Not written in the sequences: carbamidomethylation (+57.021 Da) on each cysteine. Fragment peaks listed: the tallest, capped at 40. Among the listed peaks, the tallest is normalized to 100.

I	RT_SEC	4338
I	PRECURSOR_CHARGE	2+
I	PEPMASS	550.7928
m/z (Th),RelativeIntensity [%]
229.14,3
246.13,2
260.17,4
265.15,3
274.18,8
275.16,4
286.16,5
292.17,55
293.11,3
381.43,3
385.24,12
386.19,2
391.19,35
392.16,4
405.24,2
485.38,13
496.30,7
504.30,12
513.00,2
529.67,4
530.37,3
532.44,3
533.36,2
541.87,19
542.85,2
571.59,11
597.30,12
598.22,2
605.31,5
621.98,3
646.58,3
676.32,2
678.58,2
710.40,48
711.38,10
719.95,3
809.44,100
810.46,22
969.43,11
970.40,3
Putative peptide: [Gln->pyro-Glu]-QANKATLVCL
Confidence in the match: 0.99
Backbone bonds with an ion: 6 of 9 | Measured neutral mass: 1099.571 Da | Order taken from the database: Q1-K4
Annotated peaks:
274.18,y2-H2O
292.17,y2
391.19,y3
392.16,y3 M+1
485.38,b9 2+
496.30,b5
504.30,y4
541.87,p-H2O 2+
597.30,b6
598.22,b6 M+1
605.31,y5
676.32,y6
710.40,b7
711.38,b7 M+1
809.44,b8
810.46,b8 M+1
969.43,b9
970.40,b9 M+1

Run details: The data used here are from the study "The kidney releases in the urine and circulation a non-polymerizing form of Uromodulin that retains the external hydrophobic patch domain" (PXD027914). In terms of species, the sample is from Homo sapiens. Proteolysis: chymotrypsin. Acquired with CID fragmentation. Fragment tolerance: 0.5 m/z.